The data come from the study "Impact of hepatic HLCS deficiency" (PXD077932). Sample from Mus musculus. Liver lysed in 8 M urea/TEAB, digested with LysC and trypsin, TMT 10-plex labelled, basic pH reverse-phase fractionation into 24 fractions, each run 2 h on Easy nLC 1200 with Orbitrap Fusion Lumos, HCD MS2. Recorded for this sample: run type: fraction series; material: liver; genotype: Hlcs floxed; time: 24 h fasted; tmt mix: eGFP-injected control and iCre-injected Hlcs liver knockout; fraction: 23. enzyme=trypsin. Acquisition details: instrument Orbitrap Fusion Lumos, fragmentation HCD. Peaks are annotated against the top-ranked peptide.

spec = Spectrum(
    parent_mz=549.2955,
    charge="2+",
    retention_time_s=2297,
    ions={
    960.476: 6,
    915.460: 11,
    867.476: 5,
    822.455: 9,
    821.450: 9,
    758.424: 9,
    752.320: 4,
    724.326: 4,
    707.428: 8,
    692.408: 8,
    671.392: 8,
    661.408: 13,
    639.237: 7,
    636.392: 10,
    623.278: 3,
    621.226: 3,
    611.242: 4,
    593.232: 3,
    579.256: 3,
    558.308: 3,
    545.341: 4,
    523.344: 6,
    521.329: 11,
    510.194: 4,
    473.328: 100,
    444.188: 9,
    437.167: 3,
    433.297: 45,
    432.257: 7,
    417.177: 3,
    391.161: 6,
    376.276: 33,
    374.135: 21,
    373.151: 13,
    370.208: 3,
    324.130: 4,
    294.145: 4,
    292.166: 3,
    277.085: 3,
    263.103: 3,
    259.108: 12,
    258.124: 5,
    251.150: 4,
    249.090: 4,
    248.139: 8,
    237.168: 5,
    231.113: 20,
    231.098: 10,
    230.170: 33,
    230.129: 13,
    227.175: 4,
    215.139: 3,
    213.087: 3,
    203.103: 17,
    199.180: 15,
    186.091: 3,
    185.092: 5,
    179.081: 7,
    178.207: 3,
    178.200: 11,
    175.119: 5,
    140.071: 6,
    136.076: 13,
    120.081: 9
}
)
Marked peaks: 376.28: y1 | 473.33: y2 | 636.39: y3 | 707.43: y4 | 822.46: y5 | 391.16: b3 | 258.12: b2-H2O | 259.11: b2-NH3 | 373.15: b3-H2O | 374.14: b3-NH3 | 444.19: b4-H2O | 248.14: a2 | 263.10: int. FD | 120.08: immonium F | 136.08: immonium Y | 230.17: intact tag
Sequences that fit:
- QFDAYPK(+229.16), probability 0.99
Mods: a TMT 6/10/11-plex tag on K7 | Calculated monoisotopic mass: 1096.5756 Da | Intensity explained: 46% | Bond coverage: 5 of 6 | Organism: Mus musculus | Neutral mass: 1096.576 Da | Order not shown by the fragments: Q1-F2